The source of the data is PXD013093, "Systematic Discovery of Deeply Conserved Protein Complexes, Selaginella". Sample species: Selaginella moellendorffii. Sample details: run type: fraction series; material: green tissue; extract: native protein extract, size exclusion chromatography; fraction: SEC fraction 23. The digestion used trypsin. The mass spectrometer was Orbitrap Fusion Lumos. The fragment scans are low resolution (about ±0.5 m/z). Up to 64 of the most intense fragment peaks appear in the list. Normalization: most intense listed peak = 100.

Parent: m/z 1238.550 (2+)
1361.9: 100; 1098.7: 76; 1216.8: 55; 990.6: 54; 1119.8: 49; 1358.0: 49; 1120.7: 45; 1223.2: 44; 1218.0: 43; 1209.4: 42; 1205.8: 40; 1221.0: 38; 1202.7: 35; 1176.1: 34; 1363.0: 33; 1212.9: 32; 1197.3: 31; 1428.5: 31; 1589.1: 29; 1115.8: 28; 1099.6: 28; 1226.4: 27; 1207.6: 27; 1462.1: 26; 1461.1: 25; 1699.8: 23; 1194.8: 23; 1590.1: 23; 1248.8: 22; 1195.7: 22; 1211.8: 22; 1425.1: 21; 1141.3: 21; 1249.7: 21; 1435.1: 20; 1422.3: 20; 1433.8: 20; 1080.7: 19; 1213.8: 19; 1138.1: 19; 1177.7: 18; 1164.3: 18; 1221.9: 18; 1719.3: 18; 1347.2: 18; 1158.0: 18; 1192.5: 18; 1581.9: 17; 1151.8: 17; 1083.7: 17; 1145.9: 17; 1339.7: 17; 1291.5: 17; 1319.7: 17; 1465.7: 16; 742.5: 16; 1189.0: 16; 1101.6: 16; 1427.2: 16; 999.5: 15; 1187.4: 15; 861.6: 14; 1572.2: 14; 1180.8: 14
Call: QEDQEEEQVLEEETENGDVVK (prob. 0.90)
Chemical formula: C100H158N26O47
Share of listed intensity explained: 36%
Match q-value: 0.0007
Measured neutral mass: 2475.085 Da
Order not fixed by the main ion series: Q1-E7, T14-K21
Fragment annotation: 861.6 -> y8, 990.6 -> y9, 1119.8 -> y10, 1248.8 -> y11, 1361.9 -> y12, 1461.1 -> y13, 1589.1 -> y14, 1115.8 -> b9, 1358.0 -> b11, 742.5 -> b6-NH3, 999.5 -> b8-NH3, 1098.7 -> b9-NH3, 1211.8 -> b10-NH3, 1099.6 -> b9-NH3 13C, 1249.7 -> y11 13C, 1363.0 -> y12 13C, 1462.1 -> y13 13C, 1590.1 -> y14 13C